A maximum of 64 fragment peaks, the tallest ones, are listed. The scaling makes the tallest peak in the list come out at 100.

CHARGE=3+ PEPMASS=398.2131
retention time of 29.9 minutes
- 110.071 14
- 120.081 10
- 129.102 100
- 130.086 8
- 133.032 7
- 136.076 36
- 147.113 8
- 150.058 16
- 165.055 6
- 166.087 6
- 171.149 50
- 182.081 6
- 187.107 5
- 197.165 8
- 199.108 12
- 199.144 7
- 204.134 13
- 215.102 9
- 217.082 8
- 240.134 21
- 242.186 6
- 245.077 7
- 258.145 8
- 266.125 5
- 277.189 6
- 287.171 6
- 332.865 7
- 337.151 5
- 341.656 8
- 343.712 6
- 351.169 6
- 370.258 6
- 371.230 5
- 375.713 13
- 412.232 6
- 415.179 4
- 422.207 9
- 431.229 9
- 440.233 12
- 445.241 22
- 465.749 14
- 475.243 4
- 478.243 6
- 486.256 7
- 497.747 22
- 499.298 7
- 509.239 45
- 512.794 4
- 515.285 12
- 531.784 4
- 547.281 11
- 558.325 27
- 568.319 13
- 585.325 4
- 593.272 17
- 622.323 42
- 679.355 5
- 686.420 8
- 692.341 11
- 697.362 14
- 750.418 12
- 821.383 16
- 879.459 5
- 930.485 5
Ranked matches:
1) VVDEKISAM[+15.9949]GK (prob. 99%)
Elemental formula: C50H89N13O18S
Monoisotopic mass: 1191.6169 Da
Precursor mass error: +0.5 ppm
Cleavages seen: 10 of 10
Source protein: Trafficking protein particle complex subunit 2-like protein (TRAPPC2L, Q9UL33)
Organism: Homo sapiens
Observed mass: 1191.617 Da
Residues the ladder does not order: none
Peaks accounted for: y(1)-H2O (129.102), y(1)-NH3 (130.086), y(1) (147.113), a(2) (171.149), y(2)-NH3 (187.107), b(2) (199.144), y(2) (204.134), y(3)-CH4SO (287.171), y(7)-CH4SO++ (343.712), y(3) (351.169), internal EKI (371.230), y(7)++ (375.713), y(4) (422.207), y(8)-H2O++ (431.229), y(8)++ (440.233), y(5)-CH4SO (445.241), y(9)-CH4SO++ (465.749), internal DEKI (486.256), y(9)++ (497.747), y(5) (509.239), y(10)-CH4SO++ (515.285), y(10)++ (547.281), y(6)-CH4SO (558.325), y(6) (622.323), y(7)-CH4SO (686.420), y(7) (750.418), y(8) (879.459), y(9)-CH4SO (930.485)

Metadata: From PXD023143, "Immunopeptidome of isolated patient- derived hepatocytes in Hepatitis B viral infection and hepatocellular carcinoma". Taxon: Homo sapiens. Keep in mind that nobody digested this sample with a protease before measuring it. Fragmentation was carried out by HCD, with Orbitrap Fusion Lumos as the instrument.